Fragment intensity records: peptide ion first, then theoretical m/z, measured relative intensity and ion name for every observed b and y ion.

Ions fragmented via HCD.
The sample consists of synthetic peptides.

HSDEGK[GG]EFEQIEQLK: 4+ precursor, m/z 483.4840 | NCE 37
147.113,"63.0" <y1>
225.098,"42.0" <b2>
260.197,"46.0" <y2>
340.125,"34.0" <b3>
384.667,"8.0" <b6^2+>
388.255,"15.0" <y3>
449.188,"12.0" <b7^2+>
469.168,"33.0" <b4>
517.298,"100.0" <y4>
526.189,"26.0" <b5>
582.301,"26.0" <y9^2+>
630.382,"47.0" <y5>
758.441,"6.0" <y6>
768.327,"20.0" <b6>
897.370,"20.0" <b7>
1044.438,"6.0" <b8>

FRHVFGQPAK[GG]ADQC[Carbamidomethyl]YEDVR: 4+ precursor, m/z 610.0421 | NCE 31
175.119,"18.0" <y1>
270.656,"7.0" <b4^2+>
274.187,"70.0" <y2>
304.177,"6.0" <b2>
344.190,"18.0" <b5^2+>
372.701,"7.0" <b6^2+>
389.214,"17.0" <y3>
436.730,"59.0" <b7^2+>
441.236,"27.0" <b3>
518.257,"41.0" <y4>
520.775,"8.0" <b9^2+>
540.304,"50.0" <b4>
681.320,"48.0" <y5>
687.373,"8.0" <b5>
699.309,"16.0" <y10^2+>
734.828,"8.0" <y11^2+>
744.394,"40.0" <b6>
783.354,"100.0" <y12^2+>
841.351,"32.0" <y6>
872.453,"48.0" <b7>
969.409,"16.0" <y7>
1040.542,"9.0" <b9>
1084.436,"17.0" <y8>
1155.474,"27.0" <y9>

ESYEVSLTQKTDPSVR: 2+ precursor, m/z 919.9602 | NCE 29
175.119,"5.0" <y1>
380.145,"4.0" <b3>
458.272,"100.0" <y4>
509.188,"13.0" <b4>
608.256,"3.0" <b5>
616.336,"8.0" <y11^2+>
665.870,"5.0" <y12^2+>
674.347,"9.0" <y6>
730.391,"3.0" <y13^2+>
802.442,"8.0" <y7>
930.500,"8.0" <y8>
1031.548,"20.0" <y9>
1144.632,"4.0" <y10>
1231.664,"21.0" <y11>
1266.621,"3.0" <b11>
1330.733,"4.0" <y12>
1381.648,"22.0" <b12>

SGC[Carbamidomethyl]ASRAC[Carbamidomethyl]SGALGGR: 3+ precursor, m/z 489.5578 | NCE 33
145.061,"11.0" <b2>
175.119,"4.0" <y1>
201.627,"2.0" <y4^2+>
232.140,"1.0" <y2>
289.162,"16.0" <y3>
305.091,"9.0" <b3>
402.246,"14.0" <y4>
425.668,"2.0" <b8^2+>
473.283,"6.0" <y5>
502.756,"6.0" <y10^2+>
530.305,"12.0" <y6>
546.272,"49.0" <y11^2+>
581.791,"100.0" <y12^2+>
617.337,"11.0" <y7>
619.262,"2.0" <b6>
661.806,"46.0" <y13^2+>
690.317,"25.0" <y14^2+>
777.367,"4.0" <y8>
848.404,"4.0" <y9>
850.329,"2.0" <b8>
994.383,"1.0" <b10>
1065.420,"2.0" <b11>

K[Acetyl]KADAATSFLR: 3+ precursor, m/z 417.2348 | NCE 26
175.119,"15.0" <y1>
218.139,"3.0" <y3^2+>
243.140,"4.0" <b4^2+>
261.655,"4.0" <y4^2+>
278.658,"8.0" <b5^2+>
288.203,"26.0" <y2>
299.208,"6.0" <b2>
312.179,"7.0" <y5^2+>
314.177,"5.0" <b6^2+>
364.701,"8.0" <b7^2+>
370.245,"5.0" <b3>
435.271,"59.0" <y3>
485.272,"13.0" <b4>
522.303,"100.0" <y4>
538.293,"4.0" <b10^2+>
556.309,"46.0" <b5>
623.351,"72.0" <y5>
627.346,"38.0" <b6>
694.388,"5.0" <y6>
728.394,"4.0" <b7>
815.426,"1.0" <b8>

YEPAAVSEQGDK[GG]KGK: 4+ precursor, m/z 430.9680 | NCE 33
147.113,"7.0" <y1>
204.134,"23.0" <y2>
287.687,"9.0" <y4^2+>
293.113,"31.0" <b2>
332.229,"12.0" <y3>
345.201,"5.0" <y5^2+>
373.711,"6.0" <y6^2+>
390.166,"13.0" <b3>
437.741,"13.0" <y7^2+>
461.203,"19.0" <b4>
476.920,"5.0" <y13^3+>
502.262,"12.0" <y8^2+>
532.240,"61.0" <b5>
545.778,"100.0" <y9^2+>
574.367,"18.0" <y4>
595.312,"14.0" <y10^2+>
630.831,"4.0" <y11^2+>
631.309,"10.0" <b6>
666.349,"4.0" <y12^2+>
689.394,"12.0" <y5>
746.416,"39.0" <y6>
874.474,"13.0" <y7>
1003.517,"5.0" <y8>